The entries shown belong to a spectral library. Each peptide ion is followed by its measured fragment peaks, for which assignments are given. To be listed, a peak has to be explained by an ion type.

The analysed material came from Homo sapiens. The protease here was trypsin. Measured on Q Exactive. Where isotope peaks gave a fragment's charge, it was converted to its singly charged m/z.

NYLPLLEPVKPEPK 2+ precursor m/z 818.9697
129.102, 41 (y1-H2O);
130.087, 7 (y1-NH3);
136.076, 22 (Imm-Y);
147.113, 11 (y1);
183.149, 18 (internal-LP-CO);
197.129, 8 (internal-PV);
211.144, 22 (internal-LP);
244.166, 24 (y2);
250.119, 67 (a2);
278.114, 49 (b2);
324.227, 10 (internal-LPL);
325.224, 14 (internal-PVK);
373.188, 8 (b3-H2O);
391.198, 39 (b3);
453.270, 17 (internal-PLLE);
470.262, 19 (y4);
551.316, 7 (internal-PVKPE);
598.352, 8 (y5);
794.480, 46 (y7);
923.518, 12 (y8);
1036.610, 14 (y9);
1246.743, 100 (y11)
Reliability: 0.99

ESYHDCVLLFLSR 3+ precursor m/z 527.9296
110.072, 34 (Imm-H);
120.081, 55 (Imm-F);
136.076, 22 (Imm-Y);
175.119, 22 (y1);
233.165, 19 (internal-LF-CO);
245.124, 12 (y2-NH3);
253.093, 6 (internal-HD);
261.159, 11 (internal-LF);
262.150, 19 (y2);
375.235, 41 (y3);
522.304, 100 (y4);
614.222, 15 (b5-H2O);
632.232, 10 (b5);
635.387, 55 (y5);
717.228, 22 (b6-H2O);
735.241, 26 (b6);
748.471, 14 (y6);
806.315, 14 (a7);
816.298, 25 (b7-H2O);
834.310, 43 (b7);
929.376, 8 (b8-H2O);
947.390, 21 (b8)
Reliability: 0.99

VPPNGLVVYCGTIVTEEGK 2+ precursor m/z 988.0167
129.103, 13 (y1-H2O);
130.086, 4 (y1-NH3);
136.076, 9 (Imm-Y);
147.113, 14 (y1);
169.134, 50 (a2);
197.128, 31 (b2);
204.134, 26 (y2);
231.097, 4 (internal-TE);
269.125, 11 (internal-PNG);
309.156, 8 (internal-PPN);
315.166, 12 (y3-H2O);
333.179, 13 (y3);
366.177, 8 (internal-PPNG);
382.209, 9 (internal-PNGL);
462.219, 12 (y4);
479.264, 25 (internal-PPNGL);
481.277, 10 (internal-PNGLV);
550.335, 10 (a6);
561.301, 4 (b6-NH3);
563.266, 32 (y5);
578.331, 38 (b6);
662.338, 16 (y6);
677.399, 34 (b7);
933.495, 8 (y9);
1036.503, 15 (y10);
1199.568, 38 (y11);
1298.629, 25 (y12);
1397.683, 16 (y13);
1778.898, 18 (y17);
1875.952, 100 (y18)
Reliability: 0.99